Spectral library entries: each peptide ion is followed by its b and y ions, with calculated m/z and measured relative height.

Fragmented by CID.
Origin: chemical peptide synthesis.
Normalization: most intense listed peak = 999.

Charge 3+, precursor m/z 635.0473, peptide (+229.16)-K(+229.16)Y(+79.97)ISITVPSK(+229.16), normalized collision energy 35
#1 mz:960.593 int:20 [y7]
#2 mz:873.561 int:90 [y6]
#3 mz:760.477 int:100 [y5]
#4 mz:672.391 int:390 [b7 2+]
#5 mz:659.429 int:100 [y4]
#6 mz:658.857 int:130 [y9 2+]
#7 mz:622.856 int:110 [b6 2+]
#8 mz:572.333 int:160 [b5 2+]
#9 mz:560.361 int:999 [y3]
#10 mz:515.791 int:60 [b4 2+]
#11 mz:472.275 int:60 [b3 2+]
#12 mz:463.308 int:50 [y2]
#13 mz:415.733 int:10 [b2 2+]
#14 mz:376.276 int:60 [y1]
#15 mz:280.684 int:50 [y3 2+]

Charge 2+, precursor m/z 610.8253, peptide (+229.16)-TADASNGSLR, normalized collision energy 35
#1 mz:1046.532 int:110 [b9]
#2 mz:933.448 int:140 [b8]
#3 mz:890.433 int:120 [y9]
#4 mz:846.415 int:100 [b7]
#5 mz:819.396 int:90 [y8]
#6 mz:789.394 int:60 [b6]
#7 mz:704.369 int:999 [y7]
#8 mz:675.351 int:60 [b5]
#9 mz:633.331 int:60 [y6]
#10 mz:588.319 int:509 [b4]
#11 mz:546.299 int:80 [y5]
#12 mz:517.282 int:929 [b3]
#13 mz:445.720 int:30 [y9 2+]
#14 mz:432.257 int:30 [y4]
#15 mz:402.255 int:60 [b2]
#16 mz:375.235 int:40 [y3]
#17 mz:331.218 int:70 [b1]
#18 mz:288.203 int:20 [y2]
#19 mz:175.119 int:30 [y1]

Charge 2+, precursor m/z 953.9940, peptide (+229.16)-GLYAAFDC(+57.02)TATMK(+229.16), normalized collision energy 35
#1 mz:1620.796 int:43 [y12]
#2 mz:1531.712 int:119 [b12]
#3 mz:1507.712 int:293 [y11]
#4 mz:1400.672 int:119 [b11]
#5 mz:1344.649 int:467 [y10]
#6 mz:1299.624 int:152 [b10]
#7 mz:1273.612 int:500 [y9]
#8 mz:1228.587 int:130 [b9]
#9 mz:1202.575 int:554 [y8]
#10 mz:1127.539 int:130 [b8]
#11 mz:1055.506 int:445 [y7]
#12 mz:967.509 int:999 [b7]
#13 mz:852.482 int:369 [b6]
#14 mz:810.902 int:54 [y12 2+]
#15 mz:780.449 int:195 [y5]
#16 mz:705.413 int:684 [b5]
#17 mz:679.401 int:228 [y4]
#18 mz:637.310 int:22 [y9 2+]
#19 mz:634.376 int:717 [b4]
#20 mz:608.364 int:293 [y3]
#21 mz:601.791 int:22 [y8 2+]
#22 mz:563.339 int:597 [b3]
#23 mz:507.316 int:228 [y2]
#24 mz:400.276 int:337 [b2]
#25 mz:376.276 int:369 [y1]
#26 mz:287.192 int:98 [b1]

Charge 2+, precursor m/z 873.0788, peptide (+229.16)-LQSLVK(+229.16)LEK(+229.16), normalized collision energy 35
#1 mz:1402.903 int:133 [y8]
#2 mz:1369.882 int:573 [b8]
#3 mz:1274.845 int:200 [y7]
#4 mz:1240.839 int:173 [b7]
#5 mz:1187.813 int:160 [y6]
#6 mz:1127.755 int:226 [b6]
#7 mz:1074.729 int:972 [y5]
#8 mz:975.660 int:400 [y4]
#9 mz:770.497 int:320 [b5]
#10 mz:701.955 int:173 [y8 2+]
#11 mz:685.445 int:480 [b8 2+]
#12 mz:671.429 int:999 [b4]
#13 mz:637.926 int:93 [y7 2+]
#14 mz:620.923 int:133 [b7 2+]
#15 mz:618.402 int:253 [y3]
#16 mz:594.410 int:27 [y6 2+]
#17 mz:564.381 int:107 [b6 2+]
#18 mz:558.345 int:213 [b3]
#19 mz:537.868 int:93 [y5 2+]
#20 mz:505.318 int:146 [y2]
#21 mz:488.334 int:67 [y4 2+]
#22 mz:471.313 int:160 [b2]
#23 mz:376.276 int:799 [y1]
#24 mz:343.254 int:107 [b1]